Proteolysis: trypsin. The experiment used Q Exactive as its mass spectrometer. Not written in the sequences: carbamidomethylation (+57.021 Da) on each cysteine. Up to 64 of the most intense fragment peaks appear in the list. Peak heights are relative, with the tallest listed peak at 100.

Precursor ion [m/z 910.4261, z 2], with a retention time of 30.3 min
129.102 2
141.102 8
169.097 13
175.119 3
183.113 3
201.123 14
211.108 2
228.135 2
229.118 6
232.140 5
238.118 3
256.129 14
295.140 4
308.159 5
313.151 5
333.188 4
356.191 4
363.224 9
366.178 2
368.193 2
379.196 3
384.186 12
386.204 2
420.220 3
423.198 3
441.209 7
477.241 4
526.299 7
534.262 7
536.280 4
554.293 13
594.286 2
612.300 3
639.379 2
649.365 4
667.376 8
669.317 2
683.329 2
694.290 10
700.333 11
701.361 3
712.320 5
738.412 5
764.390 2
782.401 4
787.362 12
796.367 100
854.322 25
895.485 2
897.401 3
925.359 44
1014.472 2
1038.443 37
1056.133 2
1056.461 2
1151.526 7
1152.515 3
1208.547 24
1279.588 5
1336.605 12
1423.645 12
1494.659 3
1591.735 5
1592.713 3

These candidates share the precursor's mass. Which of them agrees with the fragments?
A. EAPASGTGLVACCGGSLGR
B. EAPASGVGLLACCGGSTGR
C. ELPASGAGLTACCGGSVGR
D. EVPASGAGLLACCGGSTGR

Final answer: D, EVPASGAGLLACCGGSTGR. Matched b and y ions by option: 2 for A, 16 for B, 3 for C and 23 for D.

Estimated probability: 99%
Labelled peaks: 175.119 = y1, 232.140 = y2, 333.188 = y3, 420.220 = y4, 477.241 = y5, 534.262 = y6, 694.290 = y7, 854.322 = y8, 925.359 = y9, 1038.443 = y10, 1151.526 = y11, 1208.547 = y12, 1279.588 = y13, 1336.605 = y14, 1423.645 = y15, 712.320 = y15++, 1591.735 = y17, 796.367 = y17++, 229.118 = b2, 612.300 = b7, 669.317 = b8, 782.401 = b9, 895.485 = b10, 787.362 = y17-H2O++, 211.108 = b2-H2O, 308.159 = b3-H2O, 379.196 = b4-H2O, 594.286 = b7-H2O, 764.390 = b9-H2O, 201.123 = a2, 141.102 = int PA-CO, 169.097 = int PA, 238.118 = int PAS-H2O, 256.129 = int PAS, 313.151 = int PASG, 384.186 = int PASGA, 441.209 = int PASGAG